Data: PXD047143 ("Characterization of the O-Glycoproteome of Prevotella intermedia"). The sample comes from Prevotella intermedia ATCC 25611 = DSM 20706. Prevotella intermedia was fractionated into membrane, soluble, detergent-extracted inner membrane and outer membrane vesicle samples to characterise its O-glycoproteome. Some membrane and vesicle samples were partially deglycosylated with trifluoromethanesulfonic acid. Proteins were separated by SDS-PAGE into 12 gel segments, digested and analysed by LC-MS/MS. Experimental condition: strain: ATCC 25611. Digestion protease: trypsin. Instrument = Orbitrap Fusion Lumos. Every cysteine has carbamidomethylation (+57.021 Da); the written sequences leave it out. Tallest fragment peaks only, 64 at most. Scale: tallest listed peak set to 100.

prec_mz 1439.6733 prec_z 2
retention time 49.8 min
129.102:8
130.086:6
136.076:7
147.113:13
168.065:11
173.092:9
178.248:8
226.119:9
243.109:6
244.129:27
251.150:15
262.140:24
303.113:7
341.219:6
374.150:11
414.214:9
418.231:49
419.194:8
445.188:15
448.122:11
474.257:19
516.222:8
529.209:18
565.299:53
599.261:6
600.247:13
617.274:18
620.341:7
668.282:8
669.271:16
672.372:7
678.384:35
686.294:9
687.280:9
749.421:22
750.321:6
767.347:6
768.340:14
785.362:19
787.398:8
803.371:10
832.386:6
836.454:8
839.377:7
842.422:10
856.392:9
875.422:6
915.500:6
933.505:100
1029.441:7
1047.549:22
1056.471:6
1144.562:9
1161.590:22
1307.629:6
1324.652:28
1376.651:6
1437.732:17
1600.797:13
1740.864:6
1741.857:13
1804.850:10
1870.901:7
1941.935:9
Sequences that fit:
#1 TAAMGNASVAAEGM(ox)YLYNNPSALFGVDK - firm, 99%
Chemical formula: C125H192N32O42S2
Theoretical neutral mass: 2877.3313 Da
Precursor error: +0.2 ppm
Matched intensity: 73%
Bond coverage: 18 of 27
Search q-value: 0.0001
Observed mass: 2877.332 Da
Annotation:
933.505 → y9
565.299 → y5
418.231 → y4
678.384 → y6
1324.652 → y12
244.129 → b3
262.140 → y2
1161.590 → y11
1047.549 → y10
749.421 → y7
785.362 → b9-H2O
529.209 → b6-NH3
617.274 → b7
1437.732 → y13
1600.797 → y14
600.247 → b7-NH3
147.113 → y1
374.150 → int. AMGN
803.371 → b9
1804.850 → y16
173.092 → b2
686.294 → b8-H2O
687.280 → b8-NH3
226.119 → b3-H2O
1144.562 → y11-NH3
856.392 → b10-H2O
129.102 → y1-H2O
419.194 → int. FGVD
836.454 → y8
303.113 → int. MGN
136.076 → Y immonium
243.109 → int. GNA
599.261 → b7-H2O
1056.471 → b12-H2O
915.500 → y9-H2O
1307.629 → y12-NH3
130.086 → y1-NH3
1740.864 → y16-CH4SO